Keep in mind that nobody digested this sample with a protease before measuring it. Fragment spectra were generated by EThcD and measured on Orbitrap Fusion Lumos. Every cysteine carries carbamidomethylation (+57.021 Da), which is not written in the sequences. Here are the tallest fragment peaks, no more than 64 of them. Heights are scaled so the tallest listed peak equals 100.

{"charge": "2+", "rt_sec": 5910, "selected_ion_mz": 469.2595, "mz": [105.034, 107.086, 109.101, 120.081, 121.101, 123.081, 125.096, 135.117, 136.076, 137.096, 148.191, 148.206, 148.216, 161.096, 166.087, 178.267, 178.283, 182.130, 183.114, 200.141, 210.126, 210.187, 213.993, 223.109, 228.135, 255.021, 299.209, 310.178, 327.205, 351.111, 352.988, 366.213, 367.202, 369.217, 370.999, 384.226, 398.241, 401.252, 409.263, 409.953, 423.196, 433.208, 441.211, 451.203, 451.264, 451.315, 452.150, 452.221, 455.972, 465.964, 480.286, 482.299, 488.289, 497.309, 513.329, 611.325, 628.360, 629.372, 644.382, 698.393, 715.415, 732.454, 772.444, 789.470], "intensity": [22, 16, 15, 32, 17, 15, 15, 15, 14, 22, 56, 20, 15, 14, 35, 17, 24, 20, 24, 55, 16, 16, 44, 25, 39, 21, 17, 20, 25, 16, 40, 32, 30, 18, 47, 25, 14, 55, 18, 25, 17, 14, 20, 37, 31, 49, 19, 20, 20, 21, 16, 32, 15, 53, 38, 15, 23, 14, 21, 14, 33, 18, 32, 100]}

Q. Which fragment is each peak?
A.
c8	789.470
c4	401.252
a2	200.141
b5	497.309
b2	228.135
c5-1	513.329
y1	166.087
b7	715.415
b8	772.444
b4-18	366.213
imm. F	120.081
b4-17	367.202
b4	384.226
b3	327.205
y2	223.109
b6	644.382
b3-17	310.178
y4	441.211
c7	732.454
a3	299.209
b5-17	480.286
b2-18	210.126
y6	611.325
b7-17	698.393

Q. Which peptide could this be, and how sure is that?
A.
1) QVVGIFAGF - almost certain